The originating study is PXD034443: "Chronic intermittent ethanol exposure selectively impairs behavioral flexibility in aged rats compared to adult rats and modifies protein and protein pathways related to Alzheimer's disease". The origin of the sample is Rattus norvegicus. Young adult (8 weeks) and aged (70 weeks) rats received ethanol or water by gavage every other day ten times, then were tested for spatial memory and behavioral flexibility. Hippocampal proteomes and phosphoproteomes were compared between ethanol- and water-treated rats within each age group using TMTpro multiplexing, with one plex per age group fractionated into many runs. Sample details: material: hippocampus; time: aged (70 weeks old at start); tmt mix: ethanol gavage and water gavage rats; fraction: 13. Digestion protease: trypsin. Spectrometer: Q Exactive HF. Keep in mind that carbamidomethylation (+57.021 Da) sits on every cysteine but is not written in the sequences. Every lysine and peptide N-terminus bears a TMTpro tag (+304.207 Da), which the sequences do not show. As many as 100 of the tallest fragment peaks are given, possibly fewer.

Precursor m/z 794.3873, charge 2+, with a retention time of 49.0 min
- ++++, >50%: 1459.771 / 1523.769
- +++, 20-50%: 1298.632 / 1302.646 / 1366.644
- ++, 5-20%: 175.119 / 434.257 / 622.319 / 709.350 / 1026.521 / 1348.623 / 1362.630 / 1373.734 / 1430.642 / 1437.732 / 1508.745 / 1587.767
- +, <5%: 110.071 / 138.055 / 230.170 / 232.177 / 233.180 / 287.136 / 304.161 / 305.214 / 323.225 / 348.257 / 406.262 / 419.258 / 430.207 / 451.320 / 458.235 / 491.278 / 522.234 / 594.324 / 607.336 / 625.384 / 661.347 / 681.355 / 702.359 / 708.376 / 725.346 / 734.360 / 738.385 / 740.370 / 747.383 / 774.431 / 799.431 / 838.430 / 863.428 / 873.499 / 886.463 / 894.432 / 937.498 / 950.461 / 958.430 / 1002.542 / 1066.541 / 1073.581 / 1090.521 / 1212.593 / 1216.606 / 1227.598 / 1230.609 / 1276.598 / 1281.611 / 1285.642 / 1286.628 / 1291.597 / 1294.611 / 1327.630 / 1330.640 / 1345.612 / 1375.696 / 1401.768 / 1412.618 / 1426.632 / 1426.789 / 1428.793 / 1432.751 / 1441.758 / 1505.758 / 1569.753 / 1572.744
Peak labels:
175.119 y1
287.136 y2-NH3
304.161 y2
305.214 tag ion
406.262 a1
434.257 b1
458.235 y4-CH4SO
491.278 b2
522.234 y4
661.347 b4-CH4SO
725.346 b4
774.431 b5-CH4SO
799.431 y7-CH4SO
838.430 b5
863.428 y7
873.499 b6-CH4SO
886.463 y8-CH4SO
937.498 b6
950.461 y8
1002.542 b7-CH4SO
1066.541 b7
1073.581 b8-CH4SO
1090.521 y10-CH4SO
1587.767 parent
Hits:
  EGM[+15.9949]SIVEAM[+15.9949]ER	0.90
Mods: oxidation on M3 and oxidation on M9
Calculated monoisotopic mass: 1586.7605 Da
Precursor mass error: -0.3 ppm
Cleavages seen: 9 of 10
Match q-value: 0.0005
Neutral mass: 1586.760 Da
Order not shown by the fragments: A8-M9